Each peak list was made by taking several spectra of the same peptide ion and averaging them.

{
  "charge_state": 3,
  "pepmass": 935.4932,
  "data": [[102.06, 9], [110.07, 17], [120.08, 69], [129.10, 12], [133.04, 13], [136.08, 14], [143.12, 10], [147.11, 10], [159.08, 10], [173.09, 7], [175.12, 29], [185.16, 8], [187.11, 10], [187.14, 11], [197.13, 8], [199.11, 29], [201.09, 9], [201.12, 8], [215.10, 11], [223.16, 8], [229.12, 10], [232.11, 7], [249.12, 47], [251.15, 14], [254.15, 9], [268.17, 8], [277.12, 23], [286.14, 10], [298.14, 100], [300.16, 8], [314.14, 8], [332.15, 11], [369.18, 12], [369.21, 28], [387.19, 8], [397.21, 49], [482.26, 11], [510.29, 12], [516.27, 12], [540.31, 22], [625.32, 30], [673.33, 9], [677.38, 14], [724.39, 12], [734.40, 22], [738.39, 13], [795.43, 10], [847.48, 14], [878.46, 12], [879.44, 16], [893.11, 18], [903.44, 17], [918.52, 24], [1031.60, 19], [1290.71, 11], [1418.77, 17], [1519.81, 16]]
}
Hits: {"FEPEAVIN(deam)VATLTGAC(cam)VIALGHHITGL": "90%"}
Modified residues: deamidation on N8 and carbamidomethylation on C16 | Theoretical neutral mass: 2803.4579 Da | Bond coverage: 11 of 26 | Residues whose order the peaks leave open: F1-E2, P3-V6, I7-L12, G14-A15, C16-V17, H23-L27
Peak assignments:
  540.31 y5
  677.38 y6 +H
  734.40 y7 +G
  847.48 y8 +L
  918.52 y9 +A
  1031.60 y10 +I
  1290.71 y12 +C(cam)V
  1418.77 y14 +GA
  1519.81 y15 +T
  277.12 b2 +FE
  673.33 b6
  249.12 a2
  286.14 internal N(deam)VA
  298.14 internal PEA
  300.16 internal EAV
  332.15 internal GHH
  387.19 internal N(deam)VAT
  397.21 internal PEAV
  510.29 internal PEAVI
  625.32 internal PEAVIN(deam)
  102.06 imm E
  110.07 imm H
  120.08 imm F
  133.04 imm C(cam)

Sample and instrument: The sample was taken from Escherichia coli. Fragmentation was carried out by HCD.